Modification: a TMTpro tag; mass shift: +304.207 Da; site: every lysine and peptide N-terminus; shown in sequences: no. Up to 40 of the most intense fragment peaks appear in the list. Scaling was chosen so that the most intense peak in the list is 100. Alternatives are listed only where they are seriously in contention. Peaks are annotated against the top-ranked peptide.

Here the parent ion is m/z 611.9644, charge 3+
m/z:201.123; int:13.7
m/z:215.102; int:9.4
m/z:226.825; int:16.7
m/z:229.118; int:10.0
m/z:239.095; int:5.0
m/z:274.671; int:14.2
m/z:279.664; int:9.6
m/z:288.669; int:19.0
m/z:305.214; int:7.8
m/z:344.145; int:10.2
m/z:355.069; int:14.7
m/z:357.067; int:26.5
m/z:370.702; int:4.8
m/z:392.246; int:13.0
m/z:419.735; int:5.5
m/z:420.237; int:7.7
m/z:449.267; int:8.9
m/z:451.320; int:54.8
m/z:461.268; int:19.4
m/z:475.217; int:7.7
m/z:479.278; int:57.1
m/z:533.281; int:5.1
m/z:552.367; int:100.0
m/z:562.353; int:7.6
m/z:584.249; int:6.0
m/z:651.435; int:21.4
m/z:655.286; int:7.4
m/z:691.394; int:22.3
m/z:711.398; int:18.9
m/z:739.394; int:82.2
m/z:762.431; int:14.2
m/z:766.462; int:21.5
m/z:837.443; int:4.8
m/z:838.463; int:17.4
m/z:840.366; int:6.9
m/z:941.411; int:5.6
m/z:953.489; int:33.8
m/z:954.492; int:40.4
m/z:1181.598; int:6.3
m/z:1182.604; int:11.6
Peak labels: 305.214 -> tag ion, 449.267 -> b2, 562.353 -> b3, 584.249 -> y4, 655.286 -> y5, 691.394 -> b4, 762.431 -> b5, 840.366 -> y7, 941.411 -> y8
ID: GSIEAMTNAAMYDR, probability 90%
Calculated mass: 1832.8722 Da
Precursor mass error: -0.4 ppm
Matched intensity: 11%
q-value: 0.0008
Observed mass: 1832.871 Da
Stretches of unproven order: G1-S2, N8-A9, M11-R14
Likely interfering peptide: SSPYVDLDVTK/3 at m/z 611.35, with 451.320 -> y1, 479.278 -> b2, 552.367 -> y2, 651.435 -> y3, 739.394 -> b4, 766.462 -> y4, 838.463 -> b5, 953.489 -> b6, 1181.598 -> b8

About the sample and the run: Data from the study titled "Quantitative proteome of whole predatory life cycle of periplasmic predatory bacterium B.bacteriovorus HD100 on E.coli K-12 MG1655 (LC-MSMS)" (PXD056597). The biological source of the sample is Bdellovibrio bacteriovorus HD100. Experimental condition: strain: HD100 and K-12 MG1655; material: cell pellet; genotype: wild type; medium: Ca/HEPES buffer. The digest was prepared with trypsin. Analysis was carried out on Orbitrap Fusion Lumos.